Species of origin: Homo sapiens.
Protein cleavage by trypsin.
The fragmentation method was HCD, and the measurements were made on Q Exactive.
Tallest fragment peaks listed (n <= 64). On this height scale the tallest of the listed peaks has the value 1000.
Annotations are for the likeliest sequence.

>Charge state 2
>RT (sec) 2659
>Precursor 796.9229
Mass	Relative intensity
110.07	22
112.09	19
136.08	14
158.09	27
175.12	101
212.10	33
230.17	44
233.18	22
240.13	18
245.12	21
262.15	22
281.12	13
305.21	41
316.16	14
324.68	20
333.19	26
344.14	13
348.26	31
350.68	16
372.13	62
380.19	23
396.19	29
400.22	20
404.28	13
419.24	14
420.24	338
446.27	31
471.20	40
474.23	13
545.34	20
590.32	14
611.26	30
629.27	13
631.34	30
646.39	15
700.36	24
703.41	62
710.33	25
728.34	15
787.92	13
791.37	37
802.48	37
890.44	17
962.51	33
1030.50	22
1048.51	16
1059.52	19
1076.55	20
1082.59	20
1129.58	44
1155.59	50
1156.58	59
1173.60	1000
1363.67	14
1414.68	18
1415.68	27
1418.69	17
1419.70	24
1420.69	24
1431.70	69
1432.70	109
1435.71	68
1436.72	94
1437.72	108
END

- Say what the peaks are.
  175.12 y1, 262.15 y2, 333.19 y3, 446.27 y4, 545.34 y5, 646.39 y6, 703.41 y7, 802.48 y8, 962.51 y9, 1076.55 y10, 1173.60 y11, 420.24 b1, 631.34 b3, 791.37 b4, 890.44 b5, 1048.51 b7, 158.09 y1-NH3, 245.12 y2-NH3, 316.16 y3-NH3, 1059.52 y10-NH3, 1155.59 y11-H2O, 1156.58 y11-NH3, 1030.50 b7-H2O, 787.92 precursor-H2O²⁺, 212.10 int(PN), 372.13 int(PNC(cam)), 471.20 int(PNC(cam)V), 629.27 int(PNC(cam)VGT), 112.09 imm(R-NH3), 305.21 whole tag

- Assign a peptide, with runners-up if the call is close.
  (tmtpro)-DPNC(cam)VGTVLASR
Confidence: secure, 99%

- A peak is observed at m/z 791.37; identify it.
  Assignment for m/z 791.37: b4, i.e. the first 4 residues (DPNC), charge 1+.